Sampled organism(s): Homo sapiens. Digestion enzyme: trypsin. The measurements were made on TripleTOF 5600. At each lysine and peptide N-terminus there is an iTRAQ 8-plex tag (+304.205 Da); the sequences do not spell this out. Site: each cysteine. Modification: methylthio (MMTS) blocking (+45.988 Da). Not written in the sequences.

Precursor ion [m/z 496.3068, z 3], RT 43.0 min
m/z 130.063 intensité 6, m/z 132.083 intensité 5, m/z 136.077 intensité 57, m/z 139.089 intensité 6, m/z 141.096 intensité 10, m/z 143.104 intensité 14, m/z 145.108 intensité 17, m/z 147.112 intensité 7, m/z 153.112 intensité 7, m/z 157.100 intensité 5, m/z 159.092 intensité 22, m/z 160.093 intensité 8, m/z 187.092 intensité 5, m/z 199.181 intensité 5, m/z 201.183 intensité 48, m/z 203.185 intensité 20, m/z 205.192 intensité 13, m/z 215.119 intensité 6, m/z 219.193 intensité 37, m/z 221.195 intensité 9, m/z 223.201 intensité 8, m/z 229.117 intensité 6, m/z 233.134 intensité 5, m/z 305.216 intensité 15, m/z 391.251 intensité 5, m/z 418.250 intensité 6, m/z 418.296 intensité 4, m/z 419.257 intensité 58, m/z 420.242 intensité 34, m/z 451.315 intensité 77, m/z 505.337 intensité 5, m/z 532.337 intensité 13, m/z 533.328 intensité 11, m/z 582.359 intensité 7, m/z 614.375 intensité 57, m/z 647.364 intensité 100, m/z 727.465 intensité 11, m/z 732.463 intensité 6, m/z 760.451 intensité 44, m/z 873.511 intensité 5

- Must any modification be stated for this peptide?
  No, there is none to report.

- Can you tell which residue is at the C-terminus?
  That is lysine (K).

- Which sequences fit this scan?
  1. NLDLLYK | 99%

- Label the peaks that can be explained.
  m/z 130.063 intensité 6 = ?, m/z 132.083 intensité 5 = ?, m/z 136.077 intensité 57 = Imm-Y, m/z 139.089 intensité 6 = ?, m/z 141.096 intensité 10 = ?, m/z 143.104 intensité 14 = ?, m/z 145.108 intensité 17 = ?, m/z 147.112 intensité 7 = ?, m/z 153.112 intensité 7 = ?, m/z 157.100 intensité 5 = ?, m/z 159.092 intensité 22 = ?, m/z 160.093 intensité 8 = ?, m/z 187.092 intensité 5 = ?, m/z 199.181 intensité 5 = ?, m/z 201.183 intensité 48 = ?, m/z 203.185 intensité 20 = ?, m/z 205.192 intensité 13 = ?, m/z 215.119 intensité 6 = ?, m/z 219.193 intensité 37 = ?, m/z 221.195 intensité 9 = ?, m/z 223.201 intensité 8 = ?, m/z 229.117 intensité 6 = internal LD, m/z 233.134 intensité 5 = ?, m/z 305.216 intensité 15 = ?, m/z 391.251 intensité 5 = ?, m/z 418.250 intensité 6 = ?, m/z 418.296 intensité 4 = ?, m/z 419.257 intensité 58 = b1, m/z 420.242 intensité 34 = ?, m/z 451.315 intensité 77 = y1, m/z 505.337 intensité 5 = ?, m/z 532.337 intensité 13 = b2, m/z 533.328 intensité 11 = ?, m/z 582.359 intensité 7 = ?, m/z 614.375 intensité 57 = y2, m/z 647.364 intensité 100 = b3, m/z 727.465 intensité 11 = y3, m/z 732.463 intensité 6 = ?, m/z 760.451 intensité 44 = b4, m/z 873.511 intensité 5 = ?

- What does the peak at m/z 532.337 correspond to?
  The peak at m/z 532.337 belongs to b2, i.e. the first 2 residues (NL), charge 1+.